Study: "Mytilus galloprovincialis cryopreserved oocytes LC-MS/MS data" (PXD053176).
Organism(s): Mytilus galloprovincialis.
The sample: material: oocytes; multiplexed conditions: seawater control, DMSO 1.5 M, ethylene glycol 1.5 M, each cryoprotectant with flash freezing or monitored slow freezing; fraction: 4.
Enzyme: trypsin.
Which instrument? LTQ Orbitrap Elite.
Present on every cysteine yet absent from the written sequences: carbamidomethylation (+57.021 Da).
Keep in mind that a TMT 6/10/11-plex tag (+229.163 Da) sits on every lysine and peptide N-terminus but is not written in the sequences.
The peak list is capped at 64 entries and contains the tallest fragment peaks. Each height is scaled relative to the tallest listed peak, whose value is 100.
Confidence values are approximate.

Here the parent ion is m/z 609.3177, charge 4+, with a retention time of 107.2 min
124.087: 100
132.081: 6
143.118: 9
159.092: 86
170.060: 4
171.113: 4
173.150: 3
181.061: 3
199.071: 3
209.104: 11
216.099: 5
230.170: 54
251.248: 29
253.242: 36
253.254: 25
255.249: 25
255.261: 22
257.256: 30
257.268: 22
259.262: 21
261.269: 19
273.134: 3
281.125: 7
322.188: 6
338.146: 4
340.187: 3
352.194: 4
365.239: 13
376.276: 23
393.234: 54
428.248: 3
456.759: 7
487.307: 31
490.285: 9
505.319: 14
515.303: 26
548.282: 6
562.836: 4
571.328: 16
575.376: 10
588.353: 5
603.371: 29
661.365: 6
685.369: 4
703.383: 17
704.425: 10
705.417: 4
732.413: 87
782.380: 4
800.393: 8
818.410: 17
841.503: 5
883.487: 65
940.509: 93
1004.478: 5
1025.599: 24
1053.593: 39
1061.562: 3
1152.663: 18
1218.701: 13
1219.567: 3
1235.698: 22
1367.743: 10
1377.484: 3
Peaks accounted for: -
Best hit: no reliable match
Precursor neutral mass: 2433.242 Da